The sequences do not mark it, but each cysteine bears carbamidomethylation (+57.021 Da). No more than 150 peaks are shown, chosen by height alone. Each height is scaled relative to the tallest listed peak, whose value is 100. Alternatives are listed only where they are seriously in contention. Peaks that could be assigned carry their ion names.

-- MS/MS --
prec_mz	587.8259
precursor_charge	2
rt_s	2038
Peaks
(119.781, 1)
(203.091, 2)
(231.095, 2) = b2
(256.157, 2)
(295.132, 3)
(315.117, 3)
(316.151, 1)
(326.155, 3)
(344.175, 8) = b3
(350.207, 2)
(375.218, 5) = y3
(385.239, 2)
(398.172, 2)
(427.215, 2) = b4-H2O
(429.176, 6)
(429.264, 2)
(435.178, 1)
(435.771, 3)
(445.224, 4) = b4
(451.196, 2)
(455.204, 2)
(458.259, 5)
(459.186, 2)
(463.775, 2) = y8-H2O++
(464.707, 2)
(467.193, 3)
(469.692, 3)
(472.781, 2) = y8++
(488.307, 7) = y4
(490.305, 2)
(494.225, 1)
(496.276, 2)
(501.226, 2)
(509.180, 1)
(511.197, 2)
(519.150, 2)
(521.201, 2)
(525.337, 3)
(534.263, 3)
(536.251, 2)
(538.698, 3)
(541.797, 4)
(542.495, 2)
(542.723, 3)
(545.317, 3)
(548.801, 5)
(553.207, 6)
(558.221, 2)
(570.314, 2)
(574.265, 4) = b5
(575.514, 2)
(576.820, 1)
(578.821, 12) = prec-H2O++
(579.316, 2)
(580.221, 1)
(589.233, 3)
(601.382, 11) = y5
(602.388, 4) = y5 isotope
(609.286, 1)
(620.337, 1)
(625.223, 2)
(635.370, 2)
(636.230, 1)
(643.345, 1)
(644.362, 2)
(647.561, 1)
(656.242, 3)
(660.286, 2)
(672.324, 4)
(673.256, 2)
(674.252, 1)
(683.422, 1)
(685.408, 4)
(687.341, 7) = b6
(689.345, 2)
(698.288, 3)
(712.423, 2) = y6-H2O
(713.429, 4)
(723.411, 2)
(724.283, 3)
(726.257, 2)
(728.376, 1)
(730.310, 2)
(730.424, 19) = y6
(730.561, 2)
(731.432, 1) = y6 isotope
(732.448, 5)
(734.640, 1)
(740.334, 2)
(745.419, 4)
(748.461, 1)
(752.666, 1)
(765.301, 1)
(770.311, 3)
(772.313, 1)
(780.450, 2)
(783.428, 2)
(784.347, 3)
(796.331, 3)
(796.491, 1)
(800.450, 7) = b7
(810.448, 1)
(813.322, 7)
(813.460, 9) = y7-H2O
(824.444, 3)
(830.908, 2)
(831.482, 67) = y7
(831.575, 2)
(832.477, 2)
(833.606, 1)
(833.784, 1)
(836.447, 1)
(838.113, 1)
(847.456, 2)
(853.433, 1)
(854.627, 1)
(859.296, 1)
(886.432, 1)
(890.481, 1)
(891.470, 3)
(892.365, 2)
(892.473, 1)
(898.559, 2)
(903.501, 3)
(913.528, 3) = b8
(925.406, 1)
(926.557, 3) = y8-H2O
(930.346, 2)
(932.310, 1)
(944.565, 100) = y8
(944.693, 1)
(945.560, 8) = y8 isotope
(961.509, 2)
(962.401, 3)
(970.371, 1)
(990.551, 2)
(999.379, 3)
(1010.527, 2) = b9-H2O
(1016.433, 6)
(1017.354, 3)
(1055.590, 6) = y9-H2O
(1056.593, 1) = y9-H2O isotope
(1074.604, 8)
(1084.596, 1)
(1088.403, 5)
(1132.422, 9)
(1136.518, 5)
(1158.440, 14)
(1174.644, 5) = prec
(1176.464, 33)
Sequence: TELTEILLDK
Confidence: 99%
Calculated monoisotopic mass: 1173.6493 Da
Bond coverage: 7 of 9
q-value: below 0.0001
Measured neutral mass: 1173.637 Da
Stretches of unproven order: T1-E2, D9-K10

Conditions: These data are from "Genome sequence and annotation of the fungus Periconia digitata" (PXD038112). organism=Periconia digitata. Conditions of this sample: strain: Y3 (CNCM I-4278); material: mycelium. Digestion protease: trypsin. Data acquired on timsTOF Pro.